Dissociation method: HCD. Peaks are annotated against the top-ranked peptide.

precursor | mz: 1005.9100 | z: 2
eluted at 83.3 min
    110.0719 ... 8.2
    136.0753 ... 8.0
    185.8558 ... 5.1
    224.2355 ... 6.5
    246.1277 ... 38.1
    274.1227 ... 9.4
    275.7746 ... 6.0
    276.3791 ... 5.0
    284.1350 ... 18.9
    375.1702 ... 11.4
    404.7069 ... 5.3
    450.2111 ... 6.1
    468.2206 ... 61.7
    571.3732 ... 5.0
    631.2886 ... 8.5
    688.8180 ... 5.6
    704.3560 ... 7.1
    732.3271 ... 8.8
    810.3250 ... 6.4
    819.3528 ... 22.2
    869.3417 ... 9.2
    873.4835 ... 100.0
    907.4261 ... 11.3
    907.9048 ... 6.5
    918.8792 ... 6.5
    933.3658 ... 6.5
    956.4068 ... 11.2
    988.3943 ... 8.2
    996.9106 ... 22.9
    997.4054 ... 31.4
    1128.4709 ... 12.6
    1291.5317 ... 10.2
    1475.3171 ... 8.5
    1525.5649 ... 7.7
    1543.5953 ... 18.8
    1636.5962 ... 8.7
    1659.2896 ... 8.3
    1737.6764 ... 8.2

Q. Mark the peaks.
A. y2 +HQ (284.1350), y4 +PS (468.2206), y5 +Y (631.2886), y6 +T (732.3271), y7 +S (819.3528), y8 +H (956.4068), y10 +DG (1128.4709), y11 +Y (1291.5317), y15 (1737.6764), y15^2 (869.3417), b2 +C(cam)L (274.1227), b3 +T (375.1702), b13 (1543.5953), y4-H2O (450.2111), y14-NH3^2 (810.3250), b13-H2O (1525.5649), a2 (246.1277), parent-H2O^2 (996.9106), parent-NH3^2 (997.4054), immonium H (110.0719), immonium Y (136.0753)

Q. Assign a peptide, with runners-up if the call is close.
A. C(cam)LTTDEYDGHSTYPSHQ
Certainty: high, 99%

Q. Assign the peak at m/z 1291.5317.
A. At m/z 1291.5317 the ion is y11, which denotes the last 11 residues (YDGHSTYPSHQ), charge 1+.

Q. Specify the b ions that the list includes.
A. b2, b3 and b13.

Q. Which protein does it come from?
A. Flavin reductase (NADPH) (BLVRB, P30043), residues 188 to 204.